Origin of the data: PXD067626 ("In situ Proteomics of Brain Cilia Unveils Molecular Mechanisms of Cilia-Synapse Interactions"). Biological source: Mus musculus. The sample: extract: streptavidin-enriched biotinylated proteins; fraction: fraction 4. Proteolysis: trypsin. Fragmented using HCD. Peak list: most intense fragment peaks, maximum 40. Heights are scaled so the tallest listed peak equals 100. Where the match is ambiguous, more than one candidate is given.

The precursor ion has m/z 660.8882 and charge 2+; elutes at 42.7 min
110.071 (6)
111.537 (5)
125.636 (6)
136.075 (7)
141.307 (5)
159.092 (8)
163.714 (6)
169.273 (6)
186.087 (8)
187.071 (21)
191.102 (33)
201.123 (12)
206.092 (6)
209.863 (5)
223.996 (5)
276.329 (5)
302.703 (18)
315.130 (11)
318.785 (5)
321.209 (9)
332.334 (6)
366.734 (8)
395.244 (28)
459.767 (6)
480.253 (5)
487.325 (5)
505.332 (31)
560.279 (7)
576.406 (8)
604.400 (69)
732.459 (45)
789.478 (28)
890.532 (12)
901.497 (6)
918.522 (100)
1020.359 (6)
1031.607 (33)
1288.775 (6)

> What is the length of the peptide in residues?
Number of residues: 10.

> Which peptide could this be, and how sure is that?
- [TMTpro]-SLVQGELVTA, confident

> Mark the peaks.
918.52 = b6, 604.40 = b3, 732.46 = b4, 1031.61 = b7, 191.10 = y2, 505.33 = b2, 789.48 = b5, 187.07 = internal GE, 201.12 = internal VT, 890.53 = a6, 315.13 = internal QGE, 576.41 = a3, 186.09 = internal QG, 901.50 = b6-NH3, 487.33 = b2-H2O

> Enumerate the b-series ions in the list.
b2, b3, b4, b5, b6 and b7.

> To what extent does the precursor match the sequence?
Since the calculated m/z is 660.8883, the error works out to -0.2 ppm.

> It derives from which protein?
Alpha-adducin (Add1, Q9QYC0), residues 532 to 541.